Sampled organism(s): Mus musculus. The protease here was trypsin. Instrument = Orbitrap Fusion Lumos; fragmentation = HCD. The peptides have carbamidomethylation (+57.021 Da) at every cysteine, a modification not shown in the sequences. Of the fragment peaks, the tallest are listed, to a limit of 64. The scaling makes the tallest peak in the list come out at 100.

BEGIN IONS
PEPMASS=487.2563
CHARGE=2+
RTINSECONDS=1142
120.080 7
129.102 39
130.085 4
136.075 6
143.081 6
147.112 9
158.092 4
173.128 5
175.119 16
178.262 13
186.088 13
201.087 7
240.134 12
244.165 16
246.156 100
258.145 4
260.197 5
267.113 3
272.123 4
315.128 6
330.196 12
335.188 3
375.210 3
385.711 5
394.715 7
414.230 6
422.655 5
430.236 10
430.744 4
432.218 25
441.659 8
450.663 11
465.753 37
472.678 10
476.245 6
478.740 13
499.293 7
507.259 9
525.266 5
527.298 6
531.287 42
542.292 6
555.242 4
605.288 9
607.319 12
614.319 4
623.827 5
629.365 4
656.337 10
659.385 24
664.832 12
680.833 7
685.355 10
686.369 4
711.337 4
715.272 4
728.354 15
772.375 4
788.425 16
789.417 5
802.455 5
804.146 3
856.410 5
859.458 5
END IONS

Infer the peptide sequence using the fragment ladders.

Precursor: m/z 487.2563; charge: 2+; neutral mass: 972.498 Da.

The y-ion series, read from the C-terminus, with a start of 19.018 (water plus a proton):
y1 175.119: +156.101 = R
y2 246.156: +71.037 = A
y ion 432.218: +186.062 = maybe W, or A + D, or E + G; order not shown
y ion 531.287: +99.069 = V
y ion 659.385: +128.098 = K
y ion 788.425: +129.040 = E
y ion 859.458: +71.033 = A
Delta mass, final y ion to intact peptide (MH+): 114.05 = perhaps N, or G + G

In the b series, reading runs from the N-terminus and begins at a proton (1.007):
b2 186.088: +185.081 = maybe A + N, or G + Q; order not shown
b3 315.128: +129.040 = E
b5 542.292: +227.164 = maybe K + V; order not shown
b ion 728.354: +186.062 = maybe W, or A + D, or E + G; order not shown
How far from the last b ion to MH+ minus water? 227.14 = maybe A + R, or L/I + N, or Q + V; order not shown

Together the steps give <114.05>AEKV<186.062>AR, with each open stretch written as its mass.

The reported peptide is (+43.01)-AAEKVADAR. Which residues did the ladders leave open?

(+43.01)-A accounts for the 114.05 gap (calc. 114.043).
AD accounts for the 186.062 gap (calc. 186.064).
The whole peptide comes to 972.499 Da, against 972.498 measured.

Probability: 85%
Marked peaks: 246.156 (y2), 531.287 (y5), 432.218 (y4), 659.385 (y6), 175.119 (y1), 788.425 (y7), 728.354 (b7), 186.088 (b2), 478.740 (precursor-NH3 2+), 330.196 (y6 2+), 240.134 (int EK-H2O), 430.236 (y8 2+), 201.087 (int AE), 394.715 (y7 2+), 315.128 (b3), 542.292 (b5), 525.266 (b5-NH3), 385.711 (y7-H2O 2+), 859.458 (y8), 711.337 (b7-NH3), 158.092 (a2), 258.145 (int EK)